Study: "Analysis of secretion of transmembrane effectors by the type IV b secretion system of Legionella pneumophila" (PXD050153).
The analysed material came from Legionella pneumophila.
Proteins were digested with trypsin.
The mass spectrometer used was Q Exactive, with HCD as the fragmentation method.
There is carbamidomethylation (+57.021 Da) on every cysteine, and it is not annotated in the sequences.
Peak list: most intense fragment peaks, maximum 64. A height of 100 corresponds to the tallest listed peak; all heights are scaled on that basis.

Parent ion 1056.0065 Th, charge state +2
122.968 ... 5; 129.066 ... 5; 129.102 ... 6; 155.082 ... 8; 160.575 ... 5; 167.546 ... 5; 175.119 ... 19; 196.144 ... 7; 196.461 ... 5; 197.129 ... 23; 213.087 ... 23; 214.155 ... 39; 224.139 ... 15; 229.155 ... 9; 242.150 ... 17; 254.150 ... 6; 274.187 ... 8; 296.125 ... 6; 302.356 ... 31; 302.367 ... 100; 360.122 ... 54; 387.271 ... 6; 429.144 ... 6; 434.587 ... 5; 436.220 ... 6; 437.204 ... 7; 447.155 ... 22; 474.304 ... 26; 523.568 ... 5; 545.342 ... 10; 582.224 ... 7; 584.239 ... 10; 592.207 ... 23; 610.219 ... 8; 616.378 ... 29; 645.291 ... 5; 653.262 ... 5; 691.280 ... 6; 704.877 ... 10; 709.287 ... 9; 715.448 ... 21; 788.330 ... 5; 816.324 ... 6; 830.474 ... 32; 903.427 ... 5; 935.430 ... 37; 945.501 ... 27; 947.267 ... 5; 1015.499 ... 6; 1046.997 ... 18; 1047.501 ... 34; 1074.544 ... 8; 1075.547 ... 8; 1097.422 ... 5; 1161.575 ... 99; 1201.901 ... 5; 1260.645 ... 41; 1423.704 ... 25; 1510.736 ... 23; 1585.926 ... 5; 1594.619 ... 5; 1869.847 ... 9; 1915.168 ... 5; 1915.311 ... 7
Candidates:
  QLPDM[+15.9949]SYVSEDDVAASLVR [99%]
PTMs: oxidation on M5
Monoisotopic mass: 2109.9889 Da
Error: +4.5 ppm
Bond coverage: 15 of 18
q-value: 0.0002
Peptide ends: one end was not made by the enzyme
Matched peaks: y1 175.12, PD internal 213.09, a2 214.16, b2-H2O 224.14, b2 242.15, y2 274.19, PDM[+15.9949] internal 360.12, y3 387.27, b4-H2O 436.22, b4-NH3 437.20, PDM[+15.9949]S internal 447.16, y4 474.30, y5 545.34, b5-NH3 584.24, PDM[+15.9949]SY internal 610.22, y6 616.38, PDM[+15.9949]SYV internal 709.29, y7 715.45, y8 830.47, y17-CH4SO^2 903.43, y17^2 935.43, y9 945.50, prec-H2O^2 1047.00, prec-H2O^2+i 1047.50, y10 1074.54, y10+i 1075.55, y11 1161.58, y12 1260.65, y13 1423.70, y14 1510.74, y17 1869.85